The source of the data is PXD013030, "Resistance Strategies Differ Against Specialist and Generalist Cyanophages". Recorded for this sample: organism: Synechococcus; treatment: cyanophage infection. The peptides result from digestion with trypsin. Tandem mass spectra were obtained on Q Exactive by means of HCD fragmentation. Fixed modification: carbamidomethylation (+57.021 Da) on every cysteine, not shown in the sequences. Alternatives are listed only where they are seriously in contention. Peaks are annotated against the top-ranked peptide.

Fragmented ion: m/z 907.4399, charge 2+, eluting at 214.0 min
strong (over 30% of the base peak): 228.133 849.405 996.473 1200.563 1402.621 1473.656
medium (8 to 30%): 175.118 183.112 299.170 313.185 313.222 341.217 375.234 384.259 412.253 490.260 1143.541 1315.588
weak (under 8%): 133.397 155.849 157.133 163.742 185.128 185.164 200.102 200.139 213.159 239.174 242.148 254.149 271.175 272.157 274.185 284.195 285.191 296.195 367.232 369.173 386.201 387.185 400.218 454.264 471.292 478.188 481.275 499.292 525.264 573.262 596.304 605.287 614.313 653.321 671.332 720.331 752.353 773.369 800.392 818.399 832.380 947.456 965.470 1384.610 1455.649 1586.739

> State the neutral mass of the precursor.
Neutral mass: 1812.865 Da; formula: (m/z − 1.00728) × 2.

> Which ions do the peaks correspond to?
y1 175.118
y2 274.185
y3 375.234
y4 490.260
y5 605.287
y6 752.353
y7 849.405
y8 996.473
y9 1143.541
y10 1200.563
y11 1315.588
y12 1402.621
y13 1473.656
y14 1586.739
b3 228.133
b4 341.217
b5 412.253
b7 614.313
b8 671.332
b9 818.399
b10 965.470
y7-NH3 832.380
y12-H2O 1384.610
y13-H2O 1455.649
b6-H2O 481.275
b7-H2O 596.304
b8-H2O 653.321
b9-H2O 800.392
b10-H2O 947.456
a3 200.139
a4 313.222
a5 384.259
internal LA-CO 157.133
internal LA 185.128
internal VL-CO 185.164
internal VL 213.159
internal LAS-H2O 254.149
internal LAS 272.157
internal AVL 284.195
internal LASD 387.185

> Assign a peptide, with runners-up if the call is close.
GAVLASDGFFPFDDTVR
Posterior probability: 99%
Next best: nothing close

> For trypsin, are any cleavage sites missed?
No.

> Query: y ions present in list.
y1, y2, y3, y4, y5, y6, y7, y8, y9, y10, y11, y12, y13 and y14.